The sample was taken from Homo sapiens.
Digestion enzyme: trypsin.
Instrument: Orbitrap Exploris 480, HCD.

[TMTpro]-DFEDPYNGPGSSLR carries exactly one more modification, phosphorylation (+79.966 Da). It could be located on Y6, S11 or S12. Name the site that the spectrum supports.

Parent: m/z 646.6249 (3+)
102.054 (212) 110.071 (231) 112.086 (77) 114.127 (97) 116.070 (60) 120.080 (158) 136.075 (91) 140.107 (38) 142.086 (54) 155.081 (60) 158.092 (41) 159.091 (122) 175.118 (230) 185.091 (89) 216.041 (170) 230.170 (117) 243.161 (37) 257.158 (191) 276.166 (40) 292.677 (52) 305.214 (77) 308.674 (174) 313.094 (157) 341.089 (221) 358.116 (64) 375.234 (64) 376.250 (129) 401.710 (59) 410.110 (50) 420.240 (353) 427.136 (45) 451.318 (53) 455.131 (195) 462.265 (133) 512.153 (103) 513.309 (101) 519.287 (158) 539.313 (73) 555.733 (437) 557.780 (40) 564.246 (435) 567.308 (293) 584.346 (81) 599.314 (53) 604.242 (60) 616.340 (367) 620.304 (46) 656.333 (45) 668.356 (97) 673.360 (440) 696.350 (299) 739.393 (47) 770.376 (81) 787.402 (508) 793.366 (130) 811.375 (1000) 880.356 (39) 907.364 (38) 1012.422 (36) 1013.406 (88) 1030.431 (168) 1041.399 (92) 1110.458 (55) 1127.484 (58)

The site of modification is Y6; the peptide is [TMTpro]-DFEDPY[Phospho]NGPGSSLR. Y6 accounts for y6 at 616.340, y7 at 673.360 and y8 at 787.402, which S11 cannot do. The evidence from y6 at 616.340, y7 at 673.360 and y8 at 787.402 fits Y6 and not S12.

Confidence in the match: 0.99
Assignments: 102.054 (Imm-E) | 112.086 (Imm-R-NH3) | 120.080 (Imm-F) | 136.075 (Imm-Y) | 155.081 (internal-GP) | 158.092 (y1-NH3) | 175.118 (y1) | 216.041 (Imm-Y(ph)) | 305.214 (cleaved tag) | 308.674 (y6^2) | 313.094 (internal-PY[Phospho]-CO) | 341.089 (internal-PY[Phospho]) | 375.234 (y3) | 420.240 (b1) | 455.131 (internal-PY[Phospho]N) | 462.265 (y4) | 512.153 (internal-PY[Phospho]NG) | 519.287 (y5) | 539.313 (a2) | 555.733 (y10-NH3^2) | 564.246 (y10^2) | 567.308 (b2) | 599.314 (y6-NH3) | 616.340 (y6) | 656.333 (y7-NH3) | 668.356 (a3) | 673.360 (y7) | 696.350 (b3) | 770.376 (y8-NH3) | 787.402 (y8) | 793.366 (b4-H2O) | 811.375 (b4) | 1012.422 (y9-H2O) | 1013.406 (y9-NH3) | 1030.431 (y9) | 1110.458 (y10-NH3) | 1127.484 (y10)